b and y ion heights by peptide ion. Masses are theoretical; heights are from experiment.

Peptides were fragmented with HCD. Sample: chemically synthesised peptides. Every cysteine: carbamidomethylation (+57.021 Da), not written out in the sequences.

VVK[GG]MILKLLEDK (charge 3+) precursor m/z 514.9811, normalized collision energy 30
(147.113, 19%) [y1]
(199.144, 18%) [b2]
(262.140, 16%) [y2]
(391.182, 4%) [y3]
(429.768, 5%) [y7^2]
(441.282, 4%) [b3]
(504.266, 9%) [y4]
(551.831, 9%) [y9^2]
(617.350, 14%) [y5]
(672.900, 100%) [y10^2]
(685.407, 5%) [b5]
(722.434, 45%) [y11^2]
(745.445, 10%) [y6]
(798.491, 5%) [b6]
(858.529, 10%) [y7]
(971.614, 8%) [y8]
(1102.654, 7%) [y9]

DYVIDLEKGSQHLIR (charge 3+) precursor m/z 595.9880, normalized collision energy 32
(175.119, 27%) [y1]
(279.098, 65%) [b2]
(288.203, 17%) [y2]
(378.166, 23%) [b3]
(401.287, 7%) [y3]
(469.780, 22%) [y8^2]
(534.301, 13%) [y9^2]
(538.346, 17%) [y4]
(590.844, 35%) [y10^2]
(648.357, 88%) [y11^2]
(704.899, 100%) [y12^2]
(754.433, 70%) [y13^2]
(810.458, 55%) [y7]
(938.553, 22%) [y8]
(1067.596, 7%) [y9]

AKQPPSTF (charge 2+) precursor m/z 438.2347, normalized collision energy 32
(166.086, 100%) [y1]
(200.139, 38%) [b2]
(267.134, 37%) [y2]
(328.198, 38%) [b3]
(425.251, 10%) [b4]
(451.219, 22%) [y4]
(548.271, 62%) [y5]
(609.336, 8%) [b6]
(710.383, 7%) [b7]

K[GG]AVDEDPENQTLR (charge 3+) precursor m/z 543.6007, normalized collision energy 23
(175.119, 5%) [y1]
(288.203, 5%) [y2]
(314.182, 6%) [b2]
(316.180, 11%) [y5^2]
(329.164, 2%) [b5^2]
(386.677, 14%) [b6^2]
(389.251, 17%) [y3]
(413.251, 11%) [b3]
(429.227, 98%) [y7^2]
(435.204, 18%) [b7^2]
(486.741, 6%) [y8^2]
(499.725, 10%) [b8^2]
(517.309, 18%) [y4]
(528.278, 8%) [b4]
(556.746, 6%) [b9^2]
(608.776, 2%) [y10^2]
(620.776, 7%) [b10^2]
(631.352, 55%) [y5]
(657.320, 16%) [b5]
(658.310, 6%) [y11^2]
(671.299, 3%) [b11^2]
(760.395, 12%) [y6]
(772.347, 100%) [b6]
(857.448, 19%) [y7]
(869.400, 2%) [b7]
(972.474, 1%) [y8]
(998.443, 12%) [b8]

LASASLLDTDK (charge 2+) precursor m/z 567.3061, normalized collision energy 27
(147.113, 2%) [y1]
(185.128, 48%) [b2]
(262.140, 2%) [y2]
(272.160, 11%) [b3]
(343.198, 3%) [b4]
(363.187, 5%) [y3]
(396.211, 1%) [y7^2]
(430.230, 2%) [b5]
(475.245, 4%) [y9^2]
(478.214, 10%) [y4]
(510.764, 1%) [y10^2]
(543.314, 2%) [b6]
(591.298, 16%) [y5]
(704.383, 13%) [y6]
(791.415, 39%) [y7]
(862.452, 17%) [y8]
(949.484, 100%) [y9]
(1020.521, 23%) [y10]

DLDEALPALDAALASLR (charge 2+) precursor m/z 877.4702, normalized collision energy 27
(175.119, 1%) [y1]
(229.118, 4%) [b2]
(344.145, 7%) [b3]
(375.235, 2%) [y3]
(446.272, 3%) [y4]
(473.188, 6%) [b4]
(544.225, 29%) [b5]
(549.319, 5%) [y11^2]
(559.356, 2%) [y5]
(605.861, 3%) [y12^2]
(630.393, 2%) [y6]
(657.309, 13%) [b6]
(701.430, 5%) [y7]
(816.457, 6%) [y8]
(929.541, 3%) [y9]
(1000.579, 3%) [y10]
(1097.631, 100%) [y11]
(1210.715, 9%) [y12]
(1281.753, 4%) [y13]

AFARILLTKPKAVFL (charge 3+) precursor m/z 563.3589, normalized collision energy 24
(132.102, 33%) [y1]
(279.170, 50%) [y2]
(672.419, 17%) [b6]
(674.424, 50%) [y6]
(705.453, 100%) [b13^2]
(778.987, 83%) [b14^2]
(785.503, 17%) [b7]
(886.551, 33%) [b8]

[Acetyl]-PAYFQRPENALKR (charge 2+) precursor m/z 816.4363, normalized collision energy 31
(175.119, 100%) [y1]
(211.108, 39%) [b2]
(303.214, 5%) [y2]
(374.171, 31%) [b3]
(416.298, 3%) [y3]
(487.335, 12%) [y4]
(492.291, 3%) [y8^2]
(521.239, 8%) [b4]
(556.320, 4%) [y9^2]
(601.378, 16%) [y5]
(608.791, 3%) [b10^2]
(629.854, 4%) [y10^2]
(711.386, 4%) [y11^2]
(805.399, 15%) [b6]
(827.473, 44%) [y7]
(1031.495, 13%) [b8]
(1145.537, 3%) [b9]
(1216.575, 7%) [b10]
(1329.659, 11%) [b11]
(1457.754, 44%) [b12]

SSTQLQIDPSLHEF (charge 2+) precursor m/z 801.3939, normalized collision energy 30
(175.071, 10%) [b2]
(276.119, 2%) [b3]
(404.178, 21%) [b4]
(432.188, 42%) [y3]
(517.262, 23%) [b5]
(545.272, 7%) [y4]
(632.304, 5%) [y5]
(645.320, 7%) [b6]
(729.357, 100%) [y6]
(758.404, 6%) [b7]
(844.384, 38%) [y7]
(957.468, 30%) [y8]
(1085.526, 24%) [y9]
(1170.600, 2%) [b11]
(1198.610, 27%) [y10]

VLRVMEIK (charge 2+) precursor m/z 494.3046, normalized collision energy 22
(147.113, 25%) [y1]
(213.160, 1%) [b2]
(260.197, 92%) [y2]
(364.710, 2%) [b6^2]
(369.261, 1%) [b3]
(389.239, 1%) [y3]
(421.252, 2%) [b7^2]
(599.370, 3%) [b5]
(619.348, 1%) [y5]
(728.412, 100%) [b6]
(841.496, 33%) [b7]

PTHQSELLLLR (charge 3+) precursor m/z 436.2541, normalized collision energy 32
(175.119, 36%) [y1]
(232.616, 10%) [b4^2]
(257.689, 3%) [y4^2]
(276.132, 17%) [b5^2]
(288.203, 38%) [y2]
(336.167, 10%) [b3]
(340.654, 24%) [b6^2]
(397.196, 7%) [b7^2]
(401.287, 100%) [y3]
(464.225, 12%) [b4]
(514.371, 99%) [y4]
(551.257, 9%) [b5]
(554.827, 1%) [y9^2]
(627.455, 42%) [y5]
(680.300, 34%) [b6]
(756.498, 11%) [y6]
(793.384, 18%) [b7]
(843.530, 8%) [y7]
(906.468, 3%) [b8]
(971.588, 5%) [y8]

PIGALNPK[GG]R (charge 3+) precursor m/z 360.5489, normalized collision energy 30
(175.119, 33%) [y1]
(211.144, 15%) [b2]
(257.658, 35%) [y3^2]
(268.166, 36%) [b3]
(339.203, 76%) [b4]
(417.257, 19%) [y2]
(452.287, 15%) [b5]
(514.310, 100%) [y3]
(566.330, 2%) [b6]
(628.353, 7%) [y4]
(812.474, 2%) [y6]
(869.495, 2%) [y7]

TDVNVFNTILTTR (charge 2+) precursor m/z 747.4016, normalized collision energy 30
(175.119, 4%) [y1]
(217.082, 34%) [b2]
(276.167, 6%) [y2]
(316.150, 13%) [b3]
(377.214, 15%) [y3]
(430.193, 31%) [b4]
(490.298, 16%) [y4]
(529.262, 18%) [b5]
(603.382, 7%) [y5]
(676.330, 2%) [b6]
(704.430, 19%) [y6]
(818.473, 38%) [y7]
(965.541, 100%) [y8]
(1064.610, 21%) [y9]
(1178.653, 25%) [y10]
(1277.721, 4%) [y11]

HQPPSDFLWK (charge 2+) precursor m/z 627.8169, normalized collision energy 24
(147.113, 3%) [y1]
(266.125, 77%) [b2]
(333.192, 5%) [y2]
(446.732, 4%) [y7^2]
(495.258, 2%) [y8^2]
(559.287, 2%) [y9^2]
(593.345, 4%) [y4]
(662.289, 2%) [b6]
(809.358, 1%) [b7]
(892.456, 4%) [y7]
(922.442, 5%) [b8]
(989.509, 100%) [y8]
(1108.521, 3%) [b9]
(1117.568, 2%) [y9]